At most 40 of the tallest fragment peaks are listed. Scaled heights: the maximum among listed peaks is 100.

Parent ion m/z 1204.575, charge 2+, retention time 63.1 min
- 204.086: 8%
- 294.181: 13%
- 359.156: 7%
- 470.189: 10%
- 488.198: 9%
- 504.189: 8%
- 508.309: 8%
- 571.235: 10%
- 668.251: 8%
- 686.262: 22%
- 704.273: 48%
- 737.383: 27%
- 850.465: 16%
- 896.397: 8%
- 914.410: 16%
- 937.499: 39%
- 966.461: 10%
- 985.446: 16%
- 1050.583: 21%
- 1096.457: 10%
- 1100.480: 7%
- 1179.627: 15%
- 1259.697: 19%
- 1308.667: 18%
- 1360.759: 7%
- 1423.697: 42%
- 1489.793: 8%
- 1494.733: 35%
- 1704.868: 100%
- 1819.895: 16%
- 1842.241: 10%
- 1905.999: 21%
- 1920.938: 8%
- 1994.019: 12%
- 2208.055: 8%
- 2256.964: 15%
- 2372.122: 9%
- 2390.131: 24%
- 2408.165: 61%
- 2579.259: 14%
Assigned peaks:
1704.87: y15
704.27: b7
1423.70: y12
937.50: y8
1494.73: y13
737.38: y6
686.26: b7-H2O
1050.58: y9
1308.67: y11
914.41: b9
850.47: y7
985.45: b10
1819.90: y16
1179.63: y10
294.18: y2
571.24: b6-H2O
470.19: b5-H2O
488.20: b5
508.31: y4
896.40: b9-H2O
2208.06: y20
1920.94: y17
1100.48: b11
359.16: b4
Rank 1: AEGTETDPLADEELSINDTIFK
Match probability: 0.99
Theoretical neutral mass: 2407.1278 Da
Explained intensity: 68%
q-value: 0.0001
Measured neutral mass: 2407.135 Da
Residues whose order the peaks leave open: A1-E2, G3-T4, P8-L9, N17-D18, T19-I20, F21-K22

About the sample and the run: Proteolytic enzyme: trypsin.